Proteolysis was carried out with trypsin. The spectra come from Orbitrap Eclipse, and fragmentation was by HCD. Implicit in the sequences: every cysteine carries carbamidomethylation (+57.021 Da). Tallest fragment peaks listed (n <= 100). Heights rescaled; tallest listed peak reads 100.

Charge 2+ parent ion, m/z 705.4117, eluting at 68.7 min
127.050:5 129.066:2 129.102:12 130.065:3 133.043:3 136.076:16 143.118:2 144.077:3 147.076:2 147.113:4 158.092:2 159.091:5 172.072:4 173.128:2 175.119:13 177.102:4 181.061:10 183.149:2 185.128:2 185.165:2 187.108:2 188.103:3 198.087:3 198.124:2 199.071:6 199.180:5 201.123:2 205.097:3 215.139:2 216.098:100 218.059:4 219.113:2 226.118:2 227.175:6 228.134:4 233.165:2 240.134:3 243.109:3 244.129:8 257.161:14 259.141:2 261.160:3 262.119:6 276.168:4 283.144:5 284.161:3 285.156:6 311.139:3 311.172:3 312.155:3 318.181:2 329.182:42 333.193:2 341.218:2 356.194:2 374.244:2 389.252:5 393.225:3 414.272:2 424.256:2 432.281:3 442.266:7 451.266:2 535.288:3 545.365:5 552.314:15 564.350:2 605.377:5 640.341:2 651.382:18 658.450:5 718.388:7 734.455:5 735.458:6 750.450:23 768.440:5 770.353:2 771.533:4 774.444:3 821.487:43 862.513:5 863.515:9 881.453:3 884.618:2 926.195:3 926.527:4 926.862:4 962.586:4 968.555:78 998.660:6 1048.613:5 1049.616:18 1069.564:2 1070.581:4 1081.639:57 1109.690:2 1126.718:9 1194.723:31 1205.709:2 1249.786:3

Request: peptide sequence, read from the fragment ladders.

Given a precursor m/z of 705.4117 and a charge of 2+, the neutral mass equals 1408.809 Da.

y series, C-terminal residue first, counted from water plus a proton (19.018):
y1 175.119: +156.101 = R
y2 276.168: +101.049 = T
y3 389.252: +113.084 = L/I
y4 552.314: +163.062 = Y
y5 651.382: +99.068 = V
y6 750.450: +99.068 = V
y7 821.487: +71.037 = A
y8 968.555: +147.068 = F
y9 1081.639: +113.084 = L/I
y10 1194.723: +113.084 = L/I
The whole peptide (MH+) lies 215.09 above the last y ion, matching a gap that may be N + T, or Q + S (this step gives no order)

b ions read from the N-terminal end; the starting point is a proton (1.007):
b2 216.098: +215.091 = a gap that may be N + T, or Q + S (this step gives no order)
b3 329.182: +113.084 = L/I
b4 442.266: +113.084 = L/I

What the steps support is <gap 215.091>LLFAVVYLTR; they leave the rest open. Mass does not tell L from I, so L stands for either.

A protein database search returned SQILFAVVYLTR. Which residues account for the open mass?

SQ weighs 215.091, for the gap of 215.091.
Total: 1408.808 Da calculated, 1408.809 Da from the precursor.

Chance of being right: 99%
Annotation:
b2 216.098
y8 968.555
y9 1081.639
y7 821.487
b3 329.182
y10 1194.723
y6 750.450
y5 651.382
immonium Y 136.076
y4 552.314
y1 175.119
b4 442.266
b2-NH3 199.071
int IL 227.175
int IL-CO 199.180
y3 389.252
y2 276.168
int LF 261.160
b3-NH3 312.155
b3-H2O 311.172
a2 188.103
y4-NH3 535.288
b2-H2O 198.087
int FA 219.113
int FAV 318.181
int LF-CO 233.165
int ILF 374.244
b4-H2O 424.256
int LT 215.139
a4 414.272
y1-NH3 158.092
y2-NH3 259.141
Probably co-isolated: GFGVSVQGIIIYR (2+), giving b2 205.097, b3 262.119, y3 451.266, y4 564.350, y6 734.455, y7 862.513, y9 1048.613